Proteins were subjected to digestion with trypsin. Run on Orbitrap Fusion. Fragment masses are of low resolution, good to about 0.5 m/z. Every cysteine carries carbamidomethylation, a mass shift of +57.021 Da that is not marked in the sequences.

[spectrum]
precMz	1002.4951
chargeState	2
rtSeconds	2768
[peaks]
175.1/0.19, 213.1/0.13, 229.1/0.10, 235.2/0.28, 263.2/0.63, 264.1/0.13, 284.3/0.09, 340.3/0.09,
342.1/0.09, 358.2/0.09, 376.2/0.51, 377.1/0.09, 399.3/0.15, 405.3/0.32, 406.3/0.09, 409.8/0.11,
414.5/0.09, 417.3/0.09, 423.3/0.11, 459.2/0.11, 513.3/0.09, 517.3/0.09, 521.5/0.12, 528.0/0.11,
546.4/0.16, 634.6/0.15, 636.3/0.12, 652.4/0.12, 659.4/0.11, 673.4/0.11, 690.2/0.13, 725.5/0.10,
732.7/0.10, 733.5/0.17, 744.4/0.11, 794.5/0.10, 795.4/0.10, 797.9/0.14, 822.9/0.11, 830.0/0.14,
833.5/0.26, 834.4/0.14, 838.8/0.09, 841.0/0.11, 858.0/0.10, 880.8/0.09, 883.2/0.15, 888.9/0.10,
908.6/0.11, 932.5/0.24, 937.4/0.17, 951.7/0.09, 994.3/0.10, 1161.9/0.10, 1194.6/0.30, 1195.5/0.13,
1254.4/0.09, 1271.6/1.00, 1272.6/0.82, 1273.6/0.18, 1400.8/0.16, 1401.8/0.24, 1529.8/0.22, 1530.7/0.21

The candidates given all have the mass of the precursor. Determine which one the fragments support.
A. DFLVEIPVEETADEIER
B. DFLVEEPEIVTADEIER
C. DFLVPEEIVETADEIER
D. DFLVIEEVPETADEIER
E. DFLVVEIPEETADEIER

The answer is DFLVEEPEIVTADEIER, option B. b and y ion matches: 10 for A, 14 for B, 11 for C, 9 for D and 9 for E.

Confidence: 99%
Ion assignments:
1271.6,y11
263.2,b2
376.2,b3
235.2,a2
833.5,y7
932.5,y8
1529.8,y13
1530.7,y13 isotope
175.1,y1
733.5,b6
1400.8,y12
546.4,y4
399.3,y3-H2O
834.4,y7 isotope
636.3,y11²⁺
417.3,y3
358.2,b3-H2O
377.1,b3 isotope